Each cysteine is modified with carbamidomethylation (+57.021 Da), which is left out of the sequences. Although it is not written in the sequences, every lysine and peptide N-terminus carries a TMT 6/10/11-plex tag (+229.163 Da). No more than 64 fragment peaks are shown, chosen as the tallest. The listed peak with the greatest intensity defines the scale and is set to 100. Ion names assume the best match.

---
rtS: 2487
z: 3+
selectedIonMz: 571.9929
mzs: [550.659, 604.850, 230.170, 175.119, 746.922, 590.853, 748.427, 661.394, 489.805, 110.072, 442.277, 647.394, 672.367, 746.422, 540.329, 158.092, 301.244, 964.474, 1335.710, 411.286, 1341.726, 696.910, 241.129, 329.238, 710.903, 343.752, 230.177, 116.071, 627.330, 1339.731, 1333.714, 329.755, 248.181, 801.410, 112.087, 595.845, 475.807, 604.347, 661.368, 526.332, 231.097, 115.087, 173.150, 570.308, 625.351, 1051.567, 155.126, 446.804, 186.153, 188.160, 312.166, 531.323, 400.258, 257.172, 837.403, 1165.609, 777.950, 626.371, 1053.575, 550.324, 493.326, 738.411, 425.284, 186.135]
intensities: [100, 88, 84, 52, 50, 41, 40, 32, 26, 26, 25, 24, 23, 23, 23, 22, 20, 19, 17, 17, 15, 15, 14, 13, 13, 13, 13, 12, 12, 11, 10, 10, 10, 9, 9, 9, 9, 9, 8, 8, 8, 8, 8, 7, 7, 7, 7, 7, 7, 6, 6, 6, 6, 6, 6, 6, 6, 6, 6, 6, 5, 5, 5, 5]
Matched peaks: R-NH3 immonium 112.087, y1-NH3 158.092, y1 175.119, cleaved tag 230.170, a1 301.244, b1 329.238, b2^2 343.752, b3^2 425.284, y4-CH4SO 442.277, b4^2 489.805, b5-H2O^2 531.323, b5^2 540.329, prec-CH4SO^3 550.659, b6-H2O^2 595.845, b6^2 604.850, b7^2 661.394, y6-CH4SO 672.367, b8^2 696.910, y7-CH4SO 801.410, y8-CH4SO 964.474
Best candidate: VKYETELAM[+15.9949]R
Reliability: 0.99
Modified residues: oxidation on M9; Monoisotopic mass: 1712.9537 Da; Error: +1.9 ppm; Matched intensity: 53%; Bond coverage: 9 of 9; Protein match: Keratin, type I cytoskeletal 18 (KRT18, P05783); Position in protein: 166-175; Precursor neutral mass: 1712.957 Da

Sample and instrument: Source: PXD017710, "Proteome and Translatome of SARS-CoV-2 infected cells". This sample is of Homo sapiens origin. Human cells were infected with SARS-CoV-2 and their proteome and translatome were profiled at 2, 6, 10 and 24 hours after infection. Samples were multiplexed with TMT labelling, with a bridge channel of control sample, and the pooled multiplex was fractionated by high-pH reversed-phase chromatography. Experimental condition: run type: fraction series; material: cells; fraction: 5. Proteins were subjected to digestion with trypsin. For these measurements the instrument was Q Exactive HF and fragmentation was done by HCD.